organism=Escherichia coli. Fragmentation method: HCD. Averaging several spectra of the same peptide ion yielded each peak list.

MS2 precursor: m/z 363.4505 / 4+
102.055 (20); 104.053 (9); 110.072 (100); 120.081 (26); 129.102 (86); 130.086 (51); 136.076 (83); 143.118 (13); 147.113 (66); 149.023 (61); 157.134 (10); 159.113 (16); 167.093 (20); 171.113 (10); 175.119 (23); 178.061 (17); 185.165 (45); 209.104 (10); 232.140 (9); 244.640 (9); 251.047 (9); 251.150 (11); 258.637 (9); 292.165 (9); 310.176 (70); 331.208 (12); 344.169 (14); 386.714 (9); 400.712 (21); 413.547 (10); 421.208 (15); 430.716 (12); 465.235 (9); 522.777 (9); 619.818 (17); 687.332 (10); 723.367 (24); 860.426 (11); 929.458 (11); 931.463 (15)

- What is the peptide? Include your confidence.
  VIGHLAHGNLEYK (0.99)

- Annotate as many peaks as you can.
  102.055 imm. E
110.072 imm. H
129.102 y1-H2O+
130.086 y1-NH3+
136.076 imm. Y
143.118 int(IG-CO)
147.113 y1+
171.113 int(IG)
185.165 a2+
209.104 int(AH)
251.150 int(HL)
292.165 y2-H2O+
310.176 y2+
413.547 y11+++
421.208 y3-H2O+
430.716 y7++
522.777 y9++
619.818 y11++
723.367 y6+
860.426 y7+
931.463 y8+

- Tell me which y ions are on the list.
  y1, y2, y6, y7, y8, y9 and y11.

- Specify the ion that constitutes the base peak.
  The peak at m/z 110.072 belongs to imm. H, i.e. the immonium ion of histidine.

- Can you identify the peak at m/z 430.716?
  At m/z 430.716 the ion is y7++, which denotes the last 7 residues (HGNLEYK), charge 2+.

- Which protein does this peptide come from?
  ATP synthase gamma chain (atpG, P0ABA6), residues 52 to 64.